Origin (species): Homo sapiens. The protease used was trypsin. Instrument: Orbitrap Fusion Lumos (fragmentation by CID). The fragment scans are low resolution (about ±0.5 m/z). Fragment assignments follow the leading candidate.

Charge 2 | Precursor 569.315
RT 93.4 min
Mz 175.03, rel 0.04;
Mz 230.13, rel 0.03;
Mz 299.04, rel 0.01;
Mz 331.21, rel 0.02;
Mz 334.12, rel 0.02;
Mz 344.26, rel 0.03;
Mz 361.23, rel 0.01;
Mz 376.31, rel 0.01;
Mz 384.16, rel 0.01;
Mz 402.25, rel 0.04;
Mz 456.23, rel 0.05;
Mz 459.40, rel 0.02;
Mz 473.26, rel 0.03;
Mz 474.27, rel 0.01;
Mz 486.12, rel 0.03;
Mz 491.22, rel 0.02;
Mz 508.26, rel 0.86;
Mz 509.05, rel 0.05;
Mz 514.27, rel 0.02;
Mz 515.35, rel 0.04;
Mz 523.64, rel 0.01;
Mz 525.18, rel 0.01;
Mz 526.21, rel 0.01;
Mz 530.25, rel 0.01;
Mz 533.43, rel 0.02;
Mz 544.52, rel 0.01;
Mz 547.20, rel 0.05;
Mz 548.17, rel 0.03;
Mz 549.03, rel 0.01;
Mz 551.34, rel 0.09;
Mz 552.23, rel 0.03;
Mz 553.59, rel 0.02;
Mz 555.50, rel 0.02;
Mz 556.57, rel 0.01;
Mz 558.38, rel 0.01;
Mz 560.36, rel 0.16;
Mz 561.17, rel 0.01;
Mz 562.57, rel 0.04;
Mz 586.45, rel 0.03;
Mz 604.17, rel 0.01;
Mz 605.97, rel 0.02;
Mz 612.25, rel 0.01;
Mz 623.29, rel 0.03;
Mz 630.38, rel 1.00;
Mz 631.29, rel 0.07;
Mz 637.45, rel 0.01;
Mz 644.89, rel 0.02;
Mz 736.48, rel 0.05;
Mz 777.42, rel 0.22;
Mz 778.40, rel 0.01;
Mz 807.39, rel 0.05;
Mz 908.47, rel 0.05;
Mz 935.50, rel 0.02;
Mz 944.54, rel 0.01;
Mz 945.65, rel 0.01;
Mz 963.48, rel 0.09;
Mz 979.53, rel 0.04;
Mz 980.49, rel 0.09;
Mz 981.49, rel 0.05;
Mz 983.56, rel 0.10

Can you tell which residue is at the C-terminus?
Arginine, R.

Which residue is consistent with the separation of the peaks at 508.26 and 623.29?
The separation is 115.03, consistent with aspartate (D) at residue mass 115.03.

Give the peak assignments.
ion	m/z
y1 +R	175.03
y3 +FW	508.26
y4 +D	623.29
y5 +L	736.48
y6 +A	807.39
b1 +[TMT6plex]-T	331.21
b2 +A	402.25
b3 +L	515.35
b4 +D	630.38
b5 +F	777.42
b6 +W	963.48
y2-NH3	344.26
y3-NH3	491.22
a6	935.50
parent-H2O 2+	560.36
b4 M+1	631.29
b5 M+1	778.40

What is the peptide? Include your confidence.
[TMT6plex]-TALDFWR, probability 99%

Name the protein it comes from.
Torsin-1B (TOR1B, O14657), residues 224 to 230.

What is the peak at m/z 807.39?
The identity of the m/z 807.39 peak is y6: the last 6 residues (ALDFWR), charge 1+.

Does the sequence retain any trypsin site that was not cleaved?
There are none.